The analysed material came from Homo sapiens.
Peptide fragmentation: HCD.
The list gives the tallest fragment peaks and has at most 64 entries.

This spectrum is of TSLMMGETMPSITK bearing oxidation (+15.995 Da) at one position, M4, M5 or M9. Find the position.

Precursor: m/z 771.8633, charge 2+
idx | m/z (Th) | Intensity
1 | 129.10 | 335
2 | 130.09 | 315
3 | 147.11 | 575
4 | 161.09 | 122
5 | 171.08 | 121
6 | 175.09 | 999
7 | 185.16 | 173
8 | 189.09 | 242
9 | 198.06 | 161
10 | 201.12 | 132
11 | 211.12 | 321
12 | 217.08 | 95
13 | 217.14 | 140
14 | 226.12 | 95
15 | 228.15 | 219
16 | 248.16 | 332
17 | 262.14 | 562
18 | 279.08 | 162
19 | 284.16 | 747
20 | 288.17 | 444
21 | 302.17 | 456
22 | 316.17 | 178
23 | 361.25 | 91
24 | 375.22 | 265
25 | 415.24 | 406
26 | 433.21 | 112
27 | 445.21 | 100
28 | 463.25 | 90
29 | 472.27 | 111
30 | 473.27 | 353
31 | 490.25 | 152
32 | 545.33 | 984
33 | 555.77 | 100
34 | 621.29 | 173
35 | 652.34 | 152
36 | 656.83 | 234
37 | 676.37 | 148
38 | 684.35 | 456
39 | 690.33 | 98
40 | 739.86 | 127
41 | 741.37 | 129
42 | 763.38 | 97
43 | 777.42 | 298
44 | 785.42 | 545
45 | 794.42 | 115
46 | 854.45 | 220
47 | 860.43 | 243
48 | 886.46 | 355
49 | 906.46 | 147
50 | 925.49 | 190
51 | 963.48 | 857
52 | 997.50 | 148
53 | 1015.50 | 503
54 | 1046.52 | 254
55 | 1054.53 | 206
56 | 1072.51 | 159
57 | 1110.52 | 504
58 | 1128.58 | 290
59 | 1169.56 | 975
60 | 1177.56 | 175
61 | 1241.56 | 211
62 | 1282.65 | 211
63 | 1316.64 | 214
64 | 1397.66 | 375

Site: M5. Peptide: TSLMM[Oxidation]GETMPSITK. The observation of b4 at 433.21, y10++ at 555.77 and y10 at 1110.52 is consistent with M5 and inconsistent with M4. Compatible with y6 at 676.37, y7 at 777.42 and y9 at 963.48: M5. Not compatible: M9.

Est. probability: 99%
Labelled peaks: 129.10 is y1-H2O, 130.09 is y1-NH3, 147.11 is y1, 161.09 is a2, 171.08 is b2-H2O, 189.09 is b2, 248.16 is y2, 284.16 is b3-H2O, 302.17 is b3, 361.25 is y3, 433.21 is b4, 545.33 is y5, 555.77 is y10++, 621.29 is y11++, 676.37 is y6, 739.86 is prec-CH4SO++, 777.42 is y7, 906.46 is y8, 963.48 is y9, 1046.52 is y10-CH4SO, 1110.52 is y10, 1177.56 is y11-CH4SO, 1241.56 is y11